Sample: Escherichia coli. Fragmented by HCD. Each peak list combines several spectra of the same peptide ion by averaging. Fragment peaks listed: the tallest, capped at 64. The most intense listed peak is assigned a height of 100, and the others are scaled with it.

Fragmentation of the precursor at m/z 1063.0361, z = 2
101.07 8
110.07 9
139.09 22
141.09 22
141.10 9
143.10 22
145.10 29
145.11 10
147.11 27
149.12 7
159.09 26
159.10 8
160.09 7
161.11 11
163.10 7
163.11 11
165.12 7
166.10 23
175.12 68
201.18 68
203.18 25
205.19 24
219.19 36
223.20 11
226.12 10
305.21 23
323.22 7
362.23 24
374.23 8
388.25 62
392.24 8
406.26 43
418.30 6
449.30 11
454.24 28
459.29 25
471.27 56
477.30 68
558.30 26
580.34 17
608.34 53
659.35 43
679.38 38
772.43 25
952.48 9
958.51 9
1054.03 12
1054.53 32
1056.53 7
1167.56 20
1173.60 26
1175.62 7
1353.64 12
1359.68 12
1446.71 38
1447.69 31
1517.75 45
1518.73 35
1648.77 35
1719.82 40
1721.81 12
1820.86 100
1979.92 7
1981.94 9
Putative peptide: [iTRAQ8plex]-TAMASGESQWITSPQAR
How sure: secure
Modified residues: an iTRAQ 8-plex tag on the N-terminus
Monoisotopic mass: 2124.0577 Da
Share of listed intensity explained: 57%
Protein: Riboflavin biosynthesis protein RibD (ribD, P25539)
Order taken from the database: G6-E7, S8-Q9, Q15-A16
Fragment annotation: 101.07 = immonium Q | 159.09 = immonium W | 175.12 = y1+ | 226.12 = PQ internal | 305.21 = tag ion | 374.23 = y3+ | 406.26 = b1+ | 449.30 = a2+ | 454.24 = y4-NH3+ | 459.29 = b2-H2O+ | 471.27 = y4+ | 477.30 = b2+ | 558.30 = y5+ | 580.34 = a3+ | 608.34 = b3+ | 659.35 = y6+ | 679.38 = b4+ | 772.43 = y7+ | 952.48 = b7+ | 958.51 = y8+ | 1054.03 = precursor-H2O++ | 1054.53 = precursor-NH3++ | 1167.56 = b9+ | 1173.60 = y10+ | 1353.64 = b10+ | 1359.68 = y12+ | 1446.71 = y13+ | 1517.75 = y14+ | 1518.73 = y14+ iso1 | 1648.77 = y15+ | 1719.82 = y16+